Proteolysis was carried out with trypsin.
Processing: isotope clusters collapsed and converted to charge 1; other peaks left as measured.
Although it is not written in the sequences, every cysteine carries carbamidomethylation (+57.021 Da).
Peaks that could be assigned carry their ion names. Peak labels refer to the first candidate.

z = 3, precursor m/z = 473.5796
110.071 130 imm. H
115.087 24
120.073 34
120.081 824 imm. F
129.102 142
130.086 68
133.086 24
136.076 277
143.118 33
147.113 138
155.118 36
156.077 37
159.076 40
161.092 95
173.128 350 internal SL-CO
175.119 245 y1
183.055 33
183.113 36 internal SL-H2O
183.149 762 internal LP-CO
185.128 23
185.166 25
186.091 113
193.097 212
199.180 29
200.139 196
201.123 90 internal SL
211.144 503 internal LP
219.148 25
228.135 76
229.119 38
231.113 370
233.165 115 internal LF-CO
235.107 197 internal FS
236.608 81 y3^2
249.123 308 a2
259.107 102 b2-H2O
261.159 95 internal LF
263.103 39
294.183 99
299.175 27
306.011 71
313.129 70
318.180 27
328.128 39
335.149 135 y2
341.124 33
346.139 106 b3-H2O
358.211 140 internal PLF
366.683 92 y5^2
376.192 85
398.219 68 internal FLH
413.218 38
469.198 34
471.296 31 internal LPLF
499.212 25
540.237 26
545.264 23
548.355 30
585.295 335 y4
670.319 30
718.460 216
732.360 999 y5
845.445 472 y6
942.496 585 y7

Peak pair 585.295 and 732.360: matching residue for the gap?
The spacing of 147.065 matches phenylalanine (F), whose residue mass is 147.068.

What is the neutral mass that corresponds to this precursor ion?
Result 1417.717 Da; calc: (m/z − 1.00728) × 3.

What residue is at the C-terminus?
Arginine, symbol R.

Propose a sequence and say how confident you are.
#1 EFSLPLFLHCR | 99%

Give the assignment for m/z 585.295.
The ion observed at m/z 585.295 is y4. It represents the last 4 residues (LHCR), charge 1+.